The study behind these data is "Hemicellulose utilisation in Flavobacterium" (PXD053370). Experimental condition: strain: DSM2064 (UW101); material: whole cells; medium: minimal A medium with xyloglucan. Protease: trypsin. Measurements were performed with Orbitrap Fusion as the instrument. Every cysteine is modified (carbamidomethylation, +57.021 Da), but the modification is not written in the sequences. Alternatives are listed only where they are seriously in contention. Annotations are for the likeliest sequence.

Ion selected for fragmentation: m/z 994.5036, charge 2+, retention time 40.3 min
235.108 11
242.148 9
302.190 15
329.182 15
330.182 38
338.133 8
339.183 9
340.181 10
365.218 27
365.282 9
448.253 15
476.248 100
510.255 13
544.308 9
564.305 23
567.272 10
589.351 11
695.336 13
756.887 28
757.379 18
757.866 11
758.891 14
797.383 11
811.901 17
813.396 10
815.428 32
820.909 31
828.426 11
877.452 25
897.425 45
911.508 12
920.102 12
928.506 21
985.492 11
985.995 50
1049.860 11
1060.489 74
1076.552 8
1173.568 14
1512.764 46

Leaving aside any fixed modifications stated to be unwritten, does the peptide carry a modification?
None.

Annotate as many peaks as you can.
{"y4": 510.26, "y5": 567.27, "y6": 695.34, "y8": 897.43, "y9": 1060.49, "y10": 1173.57, "y13": 1512.76, "y13²⁺": 756.89, "y14²⁺": 820.91, "y15²⁺": 877.45, "b2": 235.11, "b4": 476.25, "b7": 815.43, "b8": 928.51, "y14-H2O²⁺": 811.90, "b3-H2O": 330.18, "a4": 448.25, "precursor-H2O²⁺": 985.49, "precursor-NH3²⁺": 986.00, "IQ internal": 242.15, "SIQ internal": 329.18}

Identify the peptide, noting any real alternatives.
{"FSIQPELLYTTQGAEYK": 0.99}

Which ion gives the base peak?
The signal at m/z 476.248 corresponds to b4, namely the first 4 residues (FSIQ), charge 1+.

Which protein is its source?
Outer membrane protein beta-barrel domain-containing protein (BB050_02377, A0AAC9D0F6, Flavobacterium anhuiense), residues 69 to 85.

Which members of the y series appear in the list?
y4, y5, y6, y8, y9, y10, y13, y14 and y15.

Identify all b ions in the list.
b2, b4, b7 and b8.